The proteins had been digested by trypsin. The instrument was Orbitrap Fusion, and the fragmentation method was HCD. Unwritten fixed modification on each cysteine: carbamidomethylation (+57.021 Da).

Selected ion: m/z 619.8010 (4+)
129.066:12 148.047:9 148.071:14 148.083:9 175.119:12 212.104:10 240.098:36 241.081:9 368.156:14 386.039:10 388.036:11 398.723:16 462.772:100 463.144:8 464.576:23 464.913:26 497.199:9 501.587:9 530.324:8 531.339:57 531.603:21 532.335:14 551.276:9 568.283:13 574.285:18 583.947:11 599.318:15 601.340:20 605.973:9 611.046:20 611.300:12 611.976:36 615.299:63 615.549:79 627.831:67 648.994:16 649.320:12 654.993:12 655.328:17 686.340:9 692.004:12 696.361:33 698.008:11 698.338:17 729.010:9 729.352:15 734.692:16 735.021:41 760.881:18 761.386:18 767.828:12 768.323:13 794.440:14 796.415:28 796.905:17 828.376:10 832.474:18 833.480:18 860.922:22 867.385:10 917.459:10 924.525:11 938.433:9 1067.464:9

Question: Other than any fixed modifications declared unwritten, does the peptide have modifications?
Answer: No, none.

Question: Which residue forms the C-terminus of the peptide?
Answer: Arginine, R.

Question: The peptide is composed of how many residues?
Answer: 22 residues in total.

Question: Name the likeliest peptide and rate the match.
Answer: QQQEELEAEHGTGDKPAAPRER
P(correct): 99%

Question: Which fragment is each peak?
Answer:
175.12 → y1
240.10 → b2-NH3
368.16 → b3-NH3
398.72 → y7 2+
462.77 → y8 2+
464.58 → y13 3+
464.91 → y13 3+ M+1
497.20 → b4-NH3
574.29 → y16 3+
599.32 → y11 2+
611.98 → y17 3+
615.30 → precursor-H2O 4+
615.55 → precursor-NH3 4+
627.83 → y12 2+
654.99 → y18 3+
655.33 → y18 3+ M+1
696.36 → y13 2+
698.01 → y19 3+
698.34 → y19 3+ M+1
760.88 → y14 2+
761.39 → y14 2+ M+1
767.83 → b14-H2O 2+
768.32 → b14-NH3 2+
860.92 → y16 2+
867.39 → b7-H2O
917.46 → y17 2+
1067.46 → b9-H2O

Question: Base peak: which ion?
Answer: The m/z 462.772 peak is y8 2+, meaning the last 8 residues (KPAAPRER), charge 2+.

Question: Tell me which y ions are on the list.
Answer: y1, y7, y8, y11, y12, y13, y14, y16, y17, y18 and y19.